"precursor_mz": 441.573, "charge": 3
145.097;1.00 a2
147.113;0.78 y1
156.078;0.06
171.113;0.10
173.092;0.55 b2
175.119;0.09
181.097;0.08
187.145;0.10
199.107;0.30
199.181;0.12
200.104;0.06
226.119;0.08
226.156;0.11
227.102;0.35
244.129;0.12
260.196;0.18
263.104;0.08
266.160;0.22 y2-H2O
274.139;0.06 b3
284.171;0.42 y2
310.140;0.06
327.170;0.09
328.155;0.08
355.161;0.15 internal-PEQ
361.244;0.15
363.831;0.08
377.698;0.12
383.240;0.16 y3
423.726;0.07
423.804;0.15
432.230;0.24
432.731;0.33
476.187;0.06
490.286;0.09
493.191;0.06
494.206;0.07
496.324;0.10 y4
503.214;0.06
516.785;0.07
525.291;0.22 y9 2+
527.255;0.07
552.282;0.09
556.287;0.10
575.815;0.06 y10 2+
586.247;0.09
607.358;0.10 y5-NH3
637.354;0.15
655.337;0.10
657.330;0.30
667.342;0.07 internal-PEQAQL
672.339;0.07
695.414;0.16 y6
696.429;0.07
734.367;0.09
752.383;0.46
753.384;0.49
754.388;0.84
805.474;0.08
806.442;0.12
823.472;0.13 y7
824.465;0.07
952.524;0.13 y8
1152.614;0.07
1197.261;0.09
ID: TATPEQAQLVHK
Assignment confidence: 99%
Also possible: nothing close
Formula: C57H95N17O19
Theoretical neutral mass: 1321.6990 Da
Matched intensity: 38%
Backbone bonds with an ion: 9 of 11
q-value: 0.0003
Precursor neutral mass: 1321.697 Da
Order not fixed by the main ion series: T1-A2, A7-Q8
Looks chimeric with: KDFETLK, charge 2, m/z 440.74; its peaks: b2 244.129, y2 260.196, y3 361.244, y4 490.286, y5 637.354, b6 734.367, y6 752.383

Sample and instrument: BioID proximity labelling in gametocytes, streptavidin enrichment of biotinylated proteins, then LC-MS/MS proteomics. Sample conditions: organism: Plasmodium falciparum. The sample was digested using trypsin. Method used for fragmentation: HCD.